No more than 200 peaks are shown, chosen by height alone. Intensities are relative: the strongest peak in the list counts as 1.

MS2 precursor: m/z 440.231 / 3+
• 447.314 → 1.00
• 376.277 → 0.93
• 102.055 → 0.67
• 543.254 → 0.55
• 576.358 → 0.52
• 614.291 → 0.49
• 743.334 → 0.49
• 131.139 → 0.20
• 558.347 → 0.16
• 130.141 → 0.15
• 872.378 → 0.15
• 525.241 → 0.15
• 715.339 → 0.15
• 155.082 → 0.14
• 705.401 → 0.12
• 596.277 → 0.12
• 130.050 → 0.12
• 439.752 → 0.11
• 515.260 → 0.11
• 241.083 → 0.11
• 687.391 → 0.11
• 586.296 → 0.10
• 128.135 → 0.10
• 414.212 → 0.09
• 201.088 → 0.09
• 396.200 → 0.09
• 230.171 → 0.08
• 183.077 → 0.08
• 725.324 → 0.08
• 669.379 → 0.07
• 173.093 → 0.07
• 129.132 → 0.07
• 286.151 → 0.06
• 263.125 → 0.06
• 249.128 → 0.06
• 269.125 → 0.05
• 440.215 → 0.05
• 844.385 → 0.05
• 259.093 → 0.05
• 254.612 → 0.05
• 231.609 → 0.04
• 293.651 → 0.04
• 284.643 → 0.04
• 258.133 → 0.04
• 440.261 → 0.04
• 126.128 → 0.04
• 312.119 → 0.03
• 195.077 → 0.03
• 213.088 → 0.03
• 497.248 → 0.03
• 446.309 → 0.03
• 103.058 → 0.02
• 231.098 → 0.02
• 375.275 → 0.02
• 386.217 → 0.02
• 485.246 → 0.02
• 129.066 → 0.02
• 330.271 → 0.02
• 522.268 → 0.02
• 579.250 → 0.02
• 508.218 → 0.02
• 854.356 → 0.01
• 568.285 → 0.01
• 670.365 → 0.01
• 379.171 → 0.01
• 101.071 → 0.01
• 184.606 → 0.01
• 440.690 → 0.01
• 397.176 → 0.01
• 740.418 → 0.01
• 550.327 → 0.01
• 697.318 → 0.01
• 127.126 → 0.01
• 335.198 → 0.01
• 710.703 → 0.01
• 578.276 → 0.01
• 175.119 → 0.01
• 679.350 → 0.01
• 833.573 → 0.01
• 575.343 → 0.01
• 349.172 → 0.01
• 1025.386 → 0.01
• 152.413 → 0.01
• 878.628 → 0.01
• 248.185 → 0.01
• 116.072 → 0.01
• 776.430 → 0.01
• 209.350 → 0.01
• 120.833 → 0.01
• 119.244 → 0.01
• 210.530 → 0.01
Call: ERQEAEEAK(+229.16)
Confidence: almost certain, 99%
Modifications: a TMT 6/10/11-plex tag on K9; Calculated mass: 1317.6727 Da; Matched intensity: 85%; From protein: Moesin (Msn, P26041); Protein's organism: Mus musculus; Observed mass: 1317.671 Da; Order not shown by the fragments: E1-R2
Peak annotations: 101.071 = Imm-Q | 102.055 = a1 | 103.058 = a1 iso1 | 126.128 = reporter ion | 127.126 = reporter ion | 128.135 = reporter ion | 129.132 = reporter ion | 130.141 = reporter ion | 131.139 = reporter ion | 173.093 = int. EA-CO | 183.077 = int. EA-H2O | 201.088 = int. EA | 230.171 = cleaved tag | 231.098 = int. EE-CO | 241.083 = int. EE-H2O | 259.093 = int. EE | 263.125 = b4-H2O++ | 269.125 = b2-NH3 | 286.151 = b2 | 376.277 = y1 | 386.217 = a3 | 396.200 = b3-H2O | 414.212 = b3 | 447.314 = y2 | 485.246 = int. RQEA | 515.260 = a4 | 525.241 = b4-H2O | 543.254 = b4 | 558.347 = y3-H2O | 576.358 = y3 | 586.296 = a5 | 596.277 = b5-H2O | 614.291 = b5 | 687.391 = y4-H2O | 705.401 = y4 | 715.339 = a6 | 725.324 = b6-H2O | 743.334 = b6 | 844.385 = a7 | 872.378 = b7

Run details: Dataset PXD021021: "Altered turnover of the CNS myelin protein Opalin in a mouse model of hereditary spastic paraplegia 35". Source organism: Mus musculus. Recorded for this sample: material: brain myelin; mixed conditions: wild type and FA2H knockout at 6, 13 and 17 months. Digested with trypsin. Acquisition instrument: LTQ Orbitrap Velos. Multiply charged fragments may be listed at their singly charged m/z, since the data were charge-deconvoluted.